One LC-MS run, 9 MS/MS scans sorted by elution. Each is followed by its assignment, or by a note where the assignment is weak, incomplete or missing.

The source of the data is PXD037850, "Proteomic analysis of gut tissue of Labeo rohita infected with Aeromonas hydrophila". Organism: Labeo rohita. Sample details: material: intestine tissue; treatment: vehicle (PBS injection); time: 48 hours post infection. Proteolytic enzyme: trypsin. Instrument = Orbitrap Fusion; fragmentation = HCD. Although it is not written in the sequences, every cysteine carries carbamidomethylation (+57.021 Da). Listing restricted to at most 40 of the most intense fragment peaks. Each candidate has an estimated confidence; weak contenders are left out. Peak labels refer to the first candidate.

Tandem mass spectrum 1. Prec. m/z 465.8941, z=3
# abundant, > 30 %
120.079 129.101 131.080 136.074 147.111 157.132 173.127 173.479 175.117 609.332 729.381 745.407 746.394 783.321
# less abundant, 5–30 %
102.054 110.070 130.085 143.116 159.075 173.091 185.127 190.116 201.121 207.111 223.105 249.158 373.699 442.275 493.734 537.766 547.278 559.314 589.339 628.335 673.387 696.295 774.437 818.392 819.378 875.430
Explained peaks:
mz,ion
102.054,imm. E
110.070,imm. H
131.080,a2
136.074,imm. Y
159.075,b2
175.117,y1
373.699,y6++
493.734,y8-NH3++
537.766,y9++
609.332,y5
746.394,y6
875.430,y7
Potential peptides: {"ASYAQEHSAIYR": "confident, 99%"}

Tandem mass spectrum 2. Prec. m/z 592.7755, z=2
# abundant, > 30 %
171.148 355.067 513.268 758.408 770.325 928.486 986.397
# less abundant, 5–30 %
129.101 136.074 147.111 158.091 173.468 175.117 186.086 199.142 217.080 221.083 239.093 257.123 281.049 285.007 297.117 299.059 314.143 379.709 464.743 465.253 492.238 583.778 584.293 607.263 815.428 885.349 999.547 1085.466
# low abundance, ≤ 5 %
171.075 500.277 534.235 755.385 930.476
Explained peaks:
mz,ion
136.074,imm. Y
158.091,y1-NH3
171.148,a2
175.117,y1
199.142,b2
217.080,TD internal
492.238,y4
534.235,y9-H2O++
607.263,y5
770.325,y6
885.349,y7
986.397,y8
1085.466,y9
Potential peptides: {"VVTDYDSTER": "confident, 99%"}

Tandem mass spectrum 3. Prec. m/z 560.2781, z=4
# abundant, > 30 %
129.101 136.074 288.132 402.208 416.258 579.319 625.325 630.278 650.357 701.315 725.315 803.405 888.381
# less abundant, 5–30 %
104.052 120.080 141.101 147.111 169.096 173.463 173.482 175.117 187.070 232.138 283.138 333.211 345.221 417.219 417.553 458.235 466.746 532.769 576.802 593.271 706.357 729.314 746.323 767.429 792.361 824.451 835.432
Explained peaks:
mz,ion
129.101,y1-H2O
136.074,imm. Y
147.111,y1
333.211,y3
417.219,y12+++
417.553,y12+++ isotope
532.769,y10-NH3++
576.802,y11++
625.325,y12++
725.315,b7
767.429,y7
824.451,y8
888.381,b8
Potential peptides: {"DGTHTVNYTPAQEGPHTVSVK": "probable, 90%"}
Probably mixed in: DKDQTTGPGQAYAIGR, 3+, precursor 559.94. Ions: y1 175.117, y2 232.138, y3 345.221, y4 416.258, y5 579.319, y6 650.357, b7 746.323, y8 835.432

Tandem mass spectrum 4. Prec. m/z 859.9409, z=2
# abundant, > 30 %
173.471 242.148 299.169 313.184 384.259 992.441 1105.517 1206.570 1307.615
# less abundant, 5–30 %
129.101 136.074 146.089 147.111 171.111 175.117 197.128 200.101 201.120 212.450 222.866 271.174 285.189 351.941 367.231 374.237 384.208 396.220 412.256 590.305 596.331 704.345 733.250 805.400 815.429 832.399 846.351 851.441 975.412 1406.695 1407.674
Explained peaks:
mz,ion
129.101,y1-H2O
147.111,y1
171.111,b2
200.101,GAA internal
201.120,VT internal
242.148,b3
285.189,a4
299.169,GAAV internal
313.184,b4
374.237,y3
384.259,a5
412.256,b5
590.305,y5
596.331,b7-H2O
704.345,y6
832.399,y7
975.412,y8-NH3
992.441,y8
1105.517,y9
1206.570,y10
1307.615,y11
1406.695,y12
Potential peptides: {"LGAAVTTICQNSENIK": "confident, 99%"}

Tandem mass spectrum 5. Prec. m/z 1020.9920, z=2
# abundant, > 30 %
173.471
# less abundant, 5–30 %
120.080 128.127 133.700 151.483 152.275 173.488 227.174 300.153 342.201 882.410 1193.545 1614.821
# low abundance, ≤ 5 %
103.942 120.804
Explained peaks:
mz,ion
120.080,imm. F
227.174,b2
300.153,LDA internal
342.201,b3
882.410,y8
Potential peptides: {"LLDAFEEQNVDAYTDAVK": "possible, 60%"}

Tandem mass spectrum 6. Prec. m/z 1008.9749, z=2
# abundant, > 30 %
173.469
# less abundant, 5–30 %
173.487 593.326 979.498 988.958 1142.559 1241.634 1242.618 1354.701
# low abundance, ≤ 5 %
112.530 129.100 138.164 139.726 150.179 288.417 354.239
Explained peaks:
mz,ion
129.100,y1-H2O
593.326,y5
979.498,y9
1142.559,y10
1241.634,y11
1354.701,y12
Potential peptides: {"GADCCVLVYDVTAPTTFK": "probable, 90%"}

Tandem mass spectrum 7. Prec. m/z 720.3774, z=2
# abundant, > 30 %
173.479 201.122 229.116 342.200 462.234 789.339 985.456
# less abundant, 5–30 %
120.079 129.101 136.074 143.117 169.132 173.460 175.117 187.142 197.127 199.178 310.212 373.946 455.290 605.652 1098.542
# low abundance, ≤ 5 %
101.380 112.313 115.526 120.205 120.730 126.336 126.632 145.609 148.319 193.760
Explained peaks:
mz,ion
129.101,y1-H2O
169.132,PV-CO internal
197.127,PV internal
201.122,a2
229.116,b2
310.212,LPV internal
342.200,b3
462.234,y4
789.339,y7
985.456,y9
1098.542,y10
Potential peptides: {"DLLLPVPDDPSMK": "probable, 90%"}

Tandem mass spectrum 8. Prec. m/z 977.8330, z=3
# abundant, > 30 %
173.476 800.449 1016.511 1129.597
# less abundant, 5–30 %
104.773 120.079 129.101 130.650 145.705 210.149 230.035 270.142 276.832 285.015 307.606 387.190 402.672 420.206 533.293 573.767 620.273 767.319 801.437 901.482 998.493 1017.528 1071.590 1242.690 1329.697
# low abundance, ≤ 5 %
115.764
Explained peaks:
mz,ion
120.079,imm. F
129.101,y1-H2O
420.206,y4
533.293,y5
767.319,b6
800.449,y8
901.482,y9
1016.511,y10
1129.597,y11
1242.690,y12
Potential peptides: {"FICAQM[Oxidation]PNPVLDSISIIDTPGILSGEK": "probable, 90%"}

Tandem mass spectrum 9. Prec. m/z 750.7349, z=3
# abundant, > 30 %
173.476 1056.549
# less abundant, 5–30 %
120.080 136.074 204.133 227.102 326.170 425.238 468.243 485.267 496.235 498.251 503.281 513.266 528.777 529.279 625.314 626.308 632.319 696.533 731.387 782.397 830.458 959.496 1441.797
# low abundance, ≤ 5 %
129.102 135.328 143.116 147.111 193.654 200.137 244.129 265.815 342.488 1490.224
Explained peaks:
mz,ion
129.102,y1-H2O
147.111,y1
204.133,y2
326.170,PEV internal
425.238,PEVV internal
485.267,y5-H2O
496.235,b5-NH3
498.251,PATID internal
503.281,y5
513.266,b5
528.777,y10++
529.279,y10++ isotope
625.314,PEVVEA internal
632.319,y6
731.387,y7
782.397,b8
830.458,y8
959.496,y9
1056.549,y10
Potential peptides: {"QLDGVPATIDALPEVVEAVEGK": "probable, 90%"}